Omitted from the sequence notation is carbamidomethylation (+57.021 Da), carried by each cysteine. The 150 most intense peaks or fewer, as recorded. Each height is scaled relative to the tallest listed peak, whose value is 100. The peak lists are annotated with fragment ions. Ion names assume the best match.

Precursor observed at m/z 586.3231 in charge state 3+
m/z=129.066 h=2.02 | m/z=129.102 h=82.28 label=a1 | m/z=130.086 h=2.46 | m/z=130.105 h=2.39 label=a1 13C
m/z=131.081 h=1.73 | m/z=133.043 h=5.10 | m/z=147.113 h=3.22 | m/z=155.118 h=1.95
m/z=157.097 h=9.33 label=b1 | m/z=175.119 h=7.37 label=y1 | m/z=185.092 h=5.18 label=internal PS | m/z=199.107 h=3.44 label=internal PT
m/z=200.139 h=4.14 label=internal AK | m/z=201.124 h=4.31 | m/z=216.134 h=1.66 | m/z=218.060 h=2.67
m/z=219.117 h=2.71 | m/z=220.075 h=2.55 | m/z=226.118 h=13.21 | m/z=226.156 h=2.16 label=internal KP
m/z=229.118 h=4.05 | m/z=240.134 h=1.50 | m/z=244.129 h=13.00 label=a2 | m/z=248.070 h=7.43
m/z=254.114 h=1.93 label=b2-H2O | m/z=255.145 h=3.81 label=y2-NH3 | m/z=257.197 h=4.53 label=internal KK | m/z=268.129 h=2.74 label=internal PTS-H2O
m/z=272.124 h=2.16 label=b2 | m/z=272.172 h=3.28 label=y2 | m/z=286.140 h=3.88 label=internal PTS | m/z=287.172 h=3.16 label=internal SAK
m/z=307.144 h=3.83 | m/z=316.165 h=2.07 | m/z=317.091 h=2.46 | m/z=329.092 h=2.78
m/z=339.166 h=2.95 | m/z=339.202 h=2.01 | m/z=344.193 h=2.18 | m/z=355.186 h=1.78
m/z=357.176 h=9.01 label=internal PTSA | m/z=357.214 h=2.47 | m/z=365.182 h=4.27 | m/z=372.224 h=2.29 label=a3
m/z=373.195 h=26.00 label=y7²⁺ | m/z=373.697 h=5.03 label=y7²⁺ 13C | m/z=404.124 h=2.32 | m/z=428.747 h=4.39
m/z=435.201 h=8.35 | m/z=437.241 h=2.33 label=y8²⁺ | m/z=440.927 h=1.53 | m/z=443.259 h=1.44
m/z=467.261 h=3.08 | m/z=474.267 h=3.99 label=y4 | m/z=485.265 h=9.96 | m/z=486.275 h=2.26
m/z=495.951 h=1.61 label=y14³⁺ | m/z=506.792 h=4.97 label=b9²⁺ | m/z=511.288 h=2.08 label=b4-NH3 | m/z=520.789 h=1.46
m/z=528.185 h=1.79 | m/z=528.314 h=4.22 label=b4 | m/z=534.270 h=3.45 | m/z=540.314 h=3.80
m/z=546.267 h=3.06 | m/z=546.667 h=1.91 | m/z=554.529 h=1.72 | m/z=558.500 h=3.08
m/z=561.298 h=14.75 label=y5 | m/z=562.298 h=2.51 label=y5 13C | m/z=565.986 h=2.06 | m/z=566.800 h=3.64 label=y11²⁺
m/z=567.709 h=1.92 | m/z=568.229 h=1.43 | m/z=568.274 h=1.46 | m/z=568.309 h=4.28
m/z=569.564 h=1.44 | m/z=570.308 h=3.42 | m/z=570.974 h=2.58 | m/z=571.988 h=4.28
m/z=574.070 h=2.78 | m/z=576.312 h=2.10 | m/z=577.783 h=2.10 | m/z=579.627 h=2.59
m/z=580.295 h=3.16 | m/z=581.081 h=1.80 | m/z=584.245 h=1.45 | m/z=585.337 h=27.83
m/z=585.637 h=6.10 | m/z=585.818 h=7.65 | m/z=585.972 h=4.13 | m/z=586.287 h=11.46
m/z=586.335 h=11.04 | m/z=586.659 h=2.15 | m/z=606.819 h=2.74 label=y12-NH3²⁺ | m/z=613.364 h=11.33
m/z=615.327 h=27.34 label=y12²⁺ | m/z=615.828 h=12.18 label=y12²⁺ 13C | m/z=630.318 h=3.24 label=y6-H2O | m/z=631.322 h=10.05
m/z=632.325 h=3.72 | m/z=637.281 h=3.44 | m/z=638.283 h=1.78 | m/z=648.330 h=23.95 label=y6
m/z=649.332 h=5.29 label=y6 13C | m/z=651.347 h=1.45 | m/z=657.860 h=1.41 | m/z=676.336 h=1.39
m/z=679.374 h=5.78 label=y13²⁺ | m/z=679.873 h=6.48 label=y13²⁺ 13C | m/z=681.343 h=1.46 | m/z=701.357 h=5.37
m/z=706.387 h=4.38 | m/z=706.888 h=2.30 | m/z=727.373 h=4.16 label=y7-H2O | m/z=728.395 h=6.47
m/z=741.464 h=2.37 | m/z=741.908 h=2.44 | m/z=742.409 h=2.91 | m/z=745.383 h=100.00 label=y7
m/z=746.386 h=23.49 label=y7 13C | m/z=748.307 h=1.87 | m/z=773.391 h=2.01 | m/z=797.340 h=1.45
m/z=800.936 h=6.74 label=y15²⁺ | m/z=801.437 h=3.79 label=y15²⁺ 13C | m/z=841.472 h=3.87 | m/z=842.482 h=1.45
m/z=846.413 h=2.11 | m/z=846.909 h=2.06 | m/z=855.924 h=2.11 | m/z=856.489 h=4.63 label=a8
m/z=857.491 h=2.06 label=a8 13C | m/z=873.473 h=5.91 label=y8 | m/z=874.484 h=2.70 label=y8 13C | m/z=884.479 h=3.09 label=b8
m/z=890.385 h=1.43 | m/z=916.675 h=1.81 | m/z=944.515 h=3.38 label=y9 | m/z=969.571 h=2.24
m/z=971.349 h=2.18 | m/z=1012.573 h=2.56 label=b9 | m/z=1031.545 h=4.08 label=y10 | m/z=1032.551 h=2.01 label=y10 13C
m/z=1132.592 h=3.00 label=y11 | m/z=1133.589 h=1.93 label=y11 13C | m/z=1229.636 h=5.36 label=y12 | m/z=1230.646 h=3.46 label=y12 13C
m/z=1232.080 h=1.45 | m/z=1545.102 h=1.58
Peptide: [Carbamyl]-IDKKPTSAKPSSTTPR, firm, 99%
Modified residues: carbamylation on the N-terminus
Chemical formula: C74H129N23O26
Precursor mass error: -0.3 ppm
Cleavages seen: 14 of 15
Measured neutral mass: 1755.947 Da

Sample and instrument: Sampled organism(s): Homo sapiens. Experimental condition: clinical group: histologically normal; time: fetal; material: testis; extract: basic reversed-phase peptide fractionation; method: basic reversed-phase fractionation, LTQ Orbitrap Elite; fraction: 10. Precursors were fragmented using HCD.